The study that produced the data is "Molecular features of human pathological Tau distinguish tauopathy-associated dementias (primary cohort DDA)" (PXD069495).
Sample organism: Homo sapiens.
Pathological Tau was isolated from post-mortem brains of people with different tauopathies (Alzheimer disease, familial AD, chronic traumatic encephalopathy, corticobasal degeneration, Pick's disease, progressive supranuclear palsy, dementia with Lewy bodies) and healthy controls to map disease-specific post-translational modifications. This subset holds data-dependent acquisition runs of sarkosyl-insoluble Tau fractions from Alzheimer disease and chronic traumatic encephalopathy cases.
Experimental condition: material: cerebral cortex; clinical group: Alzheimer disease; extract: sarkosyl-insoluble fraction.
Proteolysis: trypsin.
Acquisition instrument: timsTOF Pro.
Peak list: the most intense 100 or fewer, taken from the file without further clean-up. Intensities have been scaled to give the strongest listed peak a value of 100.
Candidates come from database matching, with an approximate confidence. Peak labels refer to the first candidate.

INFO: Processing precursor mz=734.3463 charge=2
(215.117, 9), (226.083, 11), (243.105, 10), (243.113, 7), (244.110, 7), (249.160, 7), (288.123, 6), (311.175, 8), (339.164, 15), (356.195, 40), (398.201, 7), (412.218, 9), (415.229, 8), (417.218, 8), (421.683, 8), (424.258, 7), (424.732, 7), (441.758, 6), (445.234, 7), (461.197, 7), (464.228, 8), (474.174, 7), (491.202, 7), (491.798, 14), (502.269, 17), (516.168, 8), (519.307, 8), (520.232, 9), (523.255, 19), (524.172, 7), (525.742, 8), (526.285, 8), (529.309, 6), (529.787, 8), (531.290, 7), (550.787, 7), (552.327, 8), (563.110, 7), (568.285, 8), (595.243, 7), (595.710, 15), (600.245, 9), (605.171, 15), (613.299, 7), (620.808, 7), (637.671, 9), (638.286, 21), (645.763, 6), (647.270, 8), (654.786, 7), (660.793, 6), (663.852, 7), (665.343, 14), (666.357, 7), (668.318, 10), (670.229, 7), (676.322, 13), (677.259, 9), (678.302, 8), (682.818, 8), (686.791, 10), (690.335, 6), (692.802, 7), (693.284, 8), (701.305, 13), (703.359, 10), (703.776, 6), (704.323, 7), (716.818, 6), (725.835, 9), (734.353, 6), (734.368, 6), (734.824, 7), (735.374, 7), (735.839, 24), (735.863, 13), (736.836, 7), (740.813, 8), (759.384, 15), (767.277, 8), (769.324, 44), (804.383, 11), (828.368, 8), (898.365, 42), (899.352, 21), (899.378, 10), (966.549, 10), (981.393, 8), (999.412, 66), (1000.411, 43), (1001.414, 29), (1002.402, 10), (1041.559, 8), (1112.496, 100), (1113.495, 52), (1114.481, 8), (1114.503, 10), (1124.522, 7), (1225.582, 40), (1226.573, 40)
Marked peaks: 523.255 = y5, 638.286 = y6 +D, 769.324 = y7 +M, 898.365 = y8 +E, 999.412 = y9 +T, 1112.496 = y10 +L, 1225.582 = y11 +I, 613.299 = y11++, 356.195 = b3 +NQI, 981.393 = y9-H2O, 491.202 = y9-H2O++, 668.318 = y12-H2O++, 226.083 = b2-NH3, 339.164 = b3-NH3, 215.117 = a2, 725.835 = p-NH3++, 1000.411 = y9 iso1, 1001.414 = y9 iso2, 1113.495 = y10 iso1, 1114.503 = y10 iso2
ID: NQILTEMDGMSTK (0.99)
Modified residues: none
Formula: C59H102N16O23S2
Monoisotopic mass: 1466.6745 Da
Bond coverage: 7 of 12
Source protein: Transitional endoplasmic reticulum ATPase (VCP, P55072)
Species: Homo sapiens
Observed mass: 1466.678 Da